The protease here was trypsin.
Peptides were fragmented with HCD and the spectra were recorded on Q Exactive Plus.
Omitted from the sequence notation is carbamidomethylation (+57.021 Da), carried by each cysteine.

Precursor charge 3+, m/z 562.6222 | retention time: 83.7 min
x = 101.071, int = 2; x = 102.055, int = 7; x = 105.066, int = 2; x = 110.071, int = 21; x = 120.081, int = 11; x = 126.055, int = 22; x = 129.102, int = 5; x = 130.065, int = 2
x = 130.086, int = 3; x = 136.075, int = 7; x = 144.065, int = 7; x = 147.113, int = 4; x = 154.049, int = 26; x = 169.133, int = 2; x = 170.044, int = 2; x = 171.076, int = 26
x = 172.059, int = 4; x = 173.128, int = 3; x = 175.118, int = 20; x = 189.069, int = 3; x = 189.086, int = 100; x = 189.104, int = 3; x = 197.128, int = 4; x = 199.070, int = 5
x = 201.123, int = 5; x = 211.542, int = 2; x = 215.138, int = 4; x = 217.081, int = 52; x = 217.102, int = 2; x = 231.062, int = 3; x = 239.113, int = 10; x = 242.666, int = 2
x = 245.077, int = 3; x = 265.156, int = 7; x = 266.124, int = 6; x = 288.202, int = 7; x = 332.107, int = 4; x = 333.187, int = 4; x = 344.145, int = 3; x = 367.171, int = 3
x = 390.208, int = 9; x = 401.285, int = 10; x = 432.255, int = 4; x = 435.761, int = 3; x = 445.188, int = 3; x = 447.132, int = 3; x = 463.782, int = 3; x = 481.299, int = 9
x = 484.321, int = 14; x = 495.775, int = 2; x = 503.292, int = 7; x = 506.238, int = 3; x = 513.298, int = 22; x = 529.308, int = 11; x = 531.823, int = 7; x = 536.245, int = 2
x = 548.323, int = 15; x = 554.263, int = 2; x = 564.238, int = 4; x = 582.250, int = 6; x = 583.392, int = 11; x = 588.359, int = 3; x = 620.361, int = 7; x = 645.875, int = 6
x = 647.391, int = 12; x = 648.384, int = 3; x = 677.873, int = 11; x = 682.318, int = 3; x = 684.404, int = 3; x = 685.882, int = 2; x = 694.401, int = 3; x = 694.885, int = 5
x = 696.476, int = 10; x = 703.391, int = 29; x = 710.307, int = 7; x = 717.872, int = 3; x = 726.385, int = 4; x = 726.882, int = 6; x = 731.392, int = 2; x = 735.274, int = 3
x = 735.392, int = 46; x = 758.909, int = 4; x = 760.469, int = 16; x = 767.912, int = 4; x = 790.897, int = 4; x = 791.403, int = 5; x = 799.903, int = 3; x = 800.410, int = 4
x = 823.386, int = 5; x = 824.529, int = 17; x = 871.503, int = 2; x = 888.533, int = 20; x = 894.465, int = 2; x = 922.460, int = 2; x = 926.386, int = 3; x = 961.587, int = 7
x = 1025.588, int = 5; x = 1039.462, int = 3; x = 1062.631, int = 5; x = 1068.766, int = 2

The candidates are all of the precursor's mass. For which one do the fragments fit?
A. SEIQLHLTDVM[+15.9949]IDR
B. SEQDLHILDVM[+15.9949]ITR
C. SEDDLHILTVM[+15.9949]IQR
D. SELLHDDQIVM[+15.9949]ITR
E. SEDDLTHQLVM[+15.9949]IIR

Answer: E (SEDDLTHQLVM[+15.9949]IIR).

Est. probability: 99%
Fragment matches: imm. Q = 101.07; imm. E = 102.06; imm. H = 110.07; y1 = 175.12; a2 = 189.09; internal LT-H2O = 197.13; b2-H2O = 199.07; internal LT = 215.14; b2 = 217.08; internal DD = 231.06; internal TH = 239.11; internal ED = 245.08; internal HQ = 266.12; y2 = 288.20; b3 = 332.11; internal DDL = 344.15; internal THQ = 367.17; y3 = 401.29; internal DDLT = 445.19; b4 = 447.13; y8-CH4SO++ = 481.30; y4-CH4SO = 484.32; y8++ = 513.30; y4 = 548.32; y5-CH4SO = 583.39; y10++ = 620.36; y11-CH4SO++ = 645.88; y5 = 647.39; y11++ = 677.87; y6-CH4SO = 696.48; y12-CH4SO++ = 703.39; y12-H2O++ = 726.39; y12-NH3++ = 726.88; y12++ = 735.39; y6 = 760.47; y13-CH4SO++ = 767.91; y13-H2O++ = 790.90; y13-NH3++ = 791.40; y13++ = 799.90; y13++ iso1 = 800.41; y7-CH4SO = 824.53; y7-NH3 = 871.50; y7 = 888.53; b8 = 926.39; y8-CH4SO = 961.59; y8 = 1025.59; b9 = 1039.46; y9-CH4SO = 1062.63